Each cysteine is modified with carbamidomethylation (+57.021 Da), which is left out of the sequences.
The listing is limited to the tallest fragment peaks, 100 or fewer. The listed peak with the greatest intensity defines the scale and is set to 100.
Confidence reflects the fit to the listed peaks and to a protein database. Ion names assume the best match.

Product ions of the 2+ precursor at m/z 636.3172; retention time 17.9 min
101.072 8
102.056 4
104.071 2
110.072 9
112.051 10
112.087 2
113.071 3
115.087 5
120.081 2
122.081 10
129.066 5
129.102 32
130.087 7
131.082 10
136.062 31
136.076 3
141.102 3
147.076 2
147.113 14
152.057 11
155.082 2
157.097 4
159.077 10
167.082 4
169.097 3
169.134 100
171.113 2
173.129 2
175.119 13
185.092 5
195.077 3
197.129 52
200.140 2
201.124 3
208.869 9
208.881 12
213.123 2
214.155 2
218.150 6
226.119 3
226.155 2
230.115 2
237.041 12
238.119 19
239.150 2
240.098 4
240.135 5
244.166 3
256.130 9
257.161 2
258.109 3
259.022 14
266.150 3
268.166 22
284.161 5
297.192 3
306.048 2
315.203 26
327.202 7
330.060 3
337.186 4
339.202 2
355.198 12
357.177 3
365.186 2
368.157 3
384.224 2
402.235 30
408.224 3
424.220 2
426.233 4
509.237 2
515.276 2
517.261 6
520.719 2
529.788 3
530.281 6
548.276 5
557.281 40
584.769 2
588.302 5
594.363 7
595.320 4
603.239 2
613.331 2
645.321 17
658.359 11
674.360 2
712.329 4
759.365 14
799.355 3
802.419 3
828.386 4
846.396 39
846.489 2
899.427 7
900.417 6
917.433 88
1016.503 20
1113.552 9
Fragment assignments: 147.113 (y1 +K), 218.150 (y2 +A), 315.203 (y3 +P), 402.235 (y4 +S), 517.261 (y5 +D), 588.302 (y6 +A), 645.321 (y7 +G), 759.365 (y8 +N), 846.396 (y9 +S), 917.433 (y10 +A), 1016.503 (y11 +V), 1113.552 (y12 +P), 557.281 (y12++), 159.077 (b2 +AS), 256.130 (b3 +P), 355.198 (b4 +V), 426.233 (b5 +A), 129.102 (y1-H2O), 130.087 (y1-NH3), 200.140 (y2-H2O), 201.124 (y2-NH3), 297.192 (y3-H2O), 384.224 (y4-H2O), 828.386 (y9-H2O), 899.427 (y10-H2O), 548.276 (y12-H2O++), 238.119 (b3-H2O), 337.186 (b4-H2O), 408.224 (b5-H2O), 131.082 (a2), 327.202 (a4), 101.072 (int GA-CO), 129.066 (int GA), 141.102 (int PA-CO), 157.097 (int SP-CO), 167.082 (int SP-H2O), 169.097 (int PA), 169.134 (int PV-CO), 171.113 (int VA), 185.092 (int SP), 197.129 (int PV), 266.150 (int SPV-H2O), 268.166 (int PVA), 284.161 (int SPV)
Candidates, best first:
1) ASPVASNGADSPAK: confident
Formula: C52H86N16O21 | Calculated monoisotopic mass: 1270.6153 Da | Matched intensity: 71%

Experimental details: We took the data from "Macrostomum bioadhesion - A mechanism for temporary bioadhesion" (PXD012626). Organism: Macrostomum lignano. The sample: strain: DV1. The enzyme used for digestion was trypsin. MS instrument: Q Exactive | fragmentation: HCD.